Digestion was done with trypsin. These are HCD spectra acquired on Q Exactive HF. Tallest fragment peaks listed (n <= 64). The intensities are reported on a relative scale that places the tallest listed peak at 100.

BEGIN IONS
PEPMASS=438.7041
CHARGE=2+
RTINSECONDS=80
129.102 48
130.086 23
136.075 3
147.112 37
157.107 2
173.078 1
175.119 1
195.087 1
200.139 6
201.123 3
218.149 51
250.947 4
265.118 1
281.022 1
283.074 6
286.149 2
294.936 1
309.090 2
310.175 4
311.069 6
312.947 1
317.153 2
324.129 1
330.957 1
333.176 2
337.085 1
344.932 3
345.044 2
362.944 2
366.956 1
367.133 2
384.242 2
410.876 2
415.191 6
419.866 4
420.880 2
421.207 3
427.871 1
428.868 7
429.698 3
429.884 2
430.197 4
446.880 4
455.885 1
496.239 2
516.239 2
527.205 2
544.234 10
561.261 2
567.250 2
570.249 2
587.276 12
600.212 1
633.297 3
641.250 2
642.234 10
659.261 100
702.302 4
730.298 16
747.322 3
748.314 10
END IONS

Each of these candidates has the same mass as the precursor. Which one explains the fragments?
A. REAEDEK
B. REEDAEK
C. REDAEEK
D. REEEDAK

D

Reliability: high
Peak identities: y1 at 147.11, y2 at 218.15, y3 at 333.18, b2 at 286.15, b3 at 415.19, b4 at 544.23, b5 at 659.26, b6 at 730.30, y1-H2O at 129.10, y1-NH3 at 130.09, y2-H2O at 200.14, y2-NH3 at 201.12, b4-NH3 at 527.21, b5-H2O at 641.25, b5-NH3 at 642.23, a4 at 516.24, a6 at 702.30, parent-H2O²⁺ at 429.70, parent-H2O²⁺+i at 430.20